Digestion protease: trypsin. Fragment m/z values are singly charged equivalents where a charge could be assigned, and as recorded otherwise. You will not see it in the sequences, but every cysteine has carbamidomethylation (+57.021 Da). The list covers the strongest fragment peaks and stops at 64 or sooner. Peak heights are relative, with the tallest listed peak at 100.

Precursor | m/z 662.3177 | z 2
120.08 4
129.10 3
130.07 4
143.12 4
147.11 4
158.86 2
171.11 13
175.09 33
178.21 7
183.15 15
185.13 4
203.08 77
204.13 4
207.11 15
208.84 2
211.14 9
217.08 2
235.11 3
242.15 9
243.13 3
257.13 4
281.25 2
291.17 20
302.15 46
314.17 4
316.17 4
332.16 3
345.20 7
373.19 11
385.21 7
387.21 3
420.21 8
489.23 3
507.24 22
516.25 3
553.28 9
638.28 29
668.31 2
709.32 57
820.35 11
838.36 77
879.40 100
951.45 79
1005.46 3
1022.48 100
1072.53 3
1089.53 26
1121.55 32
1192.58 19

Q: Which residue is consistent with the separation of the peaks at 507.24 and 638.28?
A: Delta = 131.04; match: methionine (M) (residue mass 131.04).

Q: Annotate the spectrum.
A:
147.11 → y1 +K
204.13 → y2 +G
291.17 → y3 +S
420.21 → y4 +E
507.24 → y5 +S
638.28 → y6 +M
709.32 → y7 +A
838.36 → y8 +E
951.45 → y9 +L
1022.48 → y10 +A
1121.55 → y11 +V
1192.58 → y12 +A
203.08 → b2 +MA
302.15 → b3 +V
373.19 → b4 +A
129.10 → y1-H2O
489.23 → y5-H2O
820.35 → y8-H2O
1005.46 → y10-NH3
175.09 → a2
345.20 → a4
143.12 → int AV-CO
171.11 → int AV
185.13 → int AL
217.08 → int SE
242.15 → int AVA
243.13 → int LE
314.17 → int ALE
385.21 → int ALEA

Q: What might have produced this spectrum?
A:
1. MAVALEAMSESGK 0.99

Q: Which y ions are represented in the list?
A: y1, y2, y3, y4, y5, y6, y7, y8, y9, y10, y11 and y12.

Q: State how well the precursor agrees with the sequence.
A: A theoretical m/z of 662.3178 puts the error at -0.1 ppm.

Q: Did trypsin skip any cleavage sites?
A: None present.

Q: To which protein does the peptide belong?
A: SFRICE_004001 (SFRICE_004001, A0A2H1V4E2, Spodoptera frugiperda), residues 150 to 162; it is shared, with other genes numbering 2.